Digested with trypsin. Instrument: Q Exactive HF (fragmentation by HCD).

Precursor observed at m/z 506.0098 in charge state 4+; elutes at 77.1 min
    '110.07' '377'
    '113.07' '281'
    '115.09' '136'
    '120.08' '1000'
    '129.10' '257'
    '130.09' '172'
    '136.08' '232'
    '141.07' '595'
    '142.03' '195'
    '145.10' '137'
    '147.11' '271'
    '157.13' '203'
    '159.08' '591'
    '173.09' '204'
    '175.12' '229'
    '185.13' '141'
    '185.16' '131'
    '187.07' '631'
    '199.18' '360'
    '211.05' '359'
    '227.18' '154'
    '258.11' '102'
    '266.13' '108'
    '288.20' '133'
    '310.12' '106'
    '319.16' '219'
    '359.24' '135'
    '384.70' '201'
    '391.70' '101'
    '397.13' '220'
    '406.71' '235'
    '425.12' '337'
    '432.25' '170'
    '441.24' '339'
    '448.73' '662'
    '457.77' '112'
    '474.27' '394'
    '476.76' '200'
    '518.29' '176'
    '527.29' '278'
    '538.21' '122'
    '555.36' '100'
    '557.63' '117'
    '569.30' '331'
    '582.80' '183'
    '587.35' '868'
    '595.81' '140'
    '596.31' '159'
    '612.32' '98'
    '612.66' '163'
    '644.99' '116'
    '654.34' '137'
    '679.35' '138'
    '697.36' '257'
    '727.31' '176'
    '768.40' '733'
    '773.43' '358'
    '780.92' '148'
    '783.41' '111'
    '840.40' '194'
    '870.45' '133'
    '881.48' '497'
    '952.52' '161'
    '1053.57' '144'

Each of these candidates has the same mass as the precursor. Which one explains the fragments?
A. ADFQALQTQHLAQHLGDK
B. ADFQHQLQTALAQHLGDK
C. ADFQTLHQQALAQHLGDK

It's B: ADFQHQLQTALAQHLGDK. Matching the b and y ions to the spectrum gives 11 for A, 17 for B and 13 for C.

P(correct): 0.99
Fragment assignments:
ion	m/z
y1	147.11
y3	319.16
y4	432.25
y5	569.30
y6	697.36
y7	768.40
y7++	384.70
y8	881.48
y8++	441.24
y9	952.52
y9++	476.76
y10	1053.57
y10++	527.29
y16+++	612.32
b2	187.07
b6	727.31
b7	840.40
y1-H2O	129.10
y1-NH3	130.09
y6-H2O	679.35
y11-NH3++	582.80
a2	159.08
int TA-CO	145.10
int AL-CO	157.13
int TA	173.09
int AL	185.13
int QH	266.13
imm. H	110.07
imm. F	120.08
y16+++ isotope	612.66